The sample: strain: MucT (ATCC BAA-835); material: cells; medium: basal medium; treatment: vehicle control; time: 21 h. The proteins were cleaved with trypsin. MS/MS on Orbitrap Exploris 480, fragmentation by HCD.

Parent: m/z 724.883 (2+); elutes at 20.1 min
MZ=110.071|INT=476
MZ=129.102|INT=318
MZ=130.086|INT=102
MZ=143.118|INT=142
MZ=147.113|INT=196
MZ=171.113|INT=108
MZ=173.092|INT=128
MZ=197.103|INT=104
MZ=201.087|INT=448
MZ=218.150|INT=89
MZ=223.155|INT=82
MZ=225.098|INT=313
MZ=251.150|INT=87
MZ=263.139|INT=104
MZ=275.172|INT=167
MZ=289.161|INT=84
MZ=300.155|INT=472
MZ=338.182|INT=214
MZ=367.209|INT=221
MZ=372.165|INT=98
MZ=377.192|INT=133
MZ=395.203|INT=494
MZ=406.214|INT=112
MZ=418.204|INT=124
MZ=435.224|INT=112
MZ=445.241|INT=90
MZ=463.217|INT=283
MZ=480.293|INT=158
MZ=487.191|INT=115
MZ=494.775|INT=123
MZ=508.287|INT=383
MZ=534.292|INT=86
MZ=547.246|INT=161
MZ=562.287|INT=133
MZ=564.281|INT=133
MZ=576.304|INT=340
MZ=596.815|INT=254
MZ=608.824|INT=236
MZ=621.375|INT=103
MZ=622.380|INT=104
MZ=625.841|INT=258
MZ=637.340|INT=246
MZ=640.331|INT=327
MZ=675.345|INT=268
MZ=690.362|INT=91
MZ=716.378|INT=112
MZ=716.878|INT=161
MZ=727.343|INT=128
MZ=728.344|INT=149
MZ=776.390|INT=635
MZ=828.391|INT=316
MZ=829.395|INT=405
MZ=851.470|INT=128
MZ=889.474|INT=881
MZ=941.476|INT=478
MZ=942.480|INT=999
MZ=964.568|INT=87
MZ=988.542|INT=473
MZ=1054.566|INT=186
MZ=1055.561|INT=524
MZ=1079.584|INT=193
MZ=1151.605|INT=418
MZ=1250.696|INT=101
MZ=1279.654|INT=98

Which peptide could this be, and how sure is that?
AVSHIITYGTMGAK
ID confidence: confident, 99%

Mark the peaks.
{"y(1)+": 147.113, "y(2)+": 218.150, "y(3)+": 275.172, "y(4)+": 406.214, "y(6)+": 564.281, "y(7)+": 727.343, "y(8)+": 828.391, "y(9)+": 941.476, "y(10)+": 1054.566, "b(2)+": 171.113, "b(4)+": 395.203, "b(5)+": 508.287, "b(6)+": 621.375, "y(1)-H2O+": 129.102, "y(1)-NH3+": 130.086, "b(4)-H2O+": 377.192, "a(2)+": 143.118, "a(4)+": 367.209, "a(5)+": 480.293, "internal-SHI": 338.182, "internal-ITYG": 435.224, "Imm-H": 110.071}
Further peaks fit a co-eluting peptide: AEVYVLTKEEGGR (2+, m/z 725.88): b(2)+ 201.087, y(3)+ 289.161, b(3)+ 300.155, y(4)+ 418.204, b(4)+ 463.217, y(5)+ 547.246, b(5)+ 562.287, y(6)+ 675.345, y(7)+ 776.390, y(8)+ 889.474, y(9)+ 988.542, y(10)+ 1151.605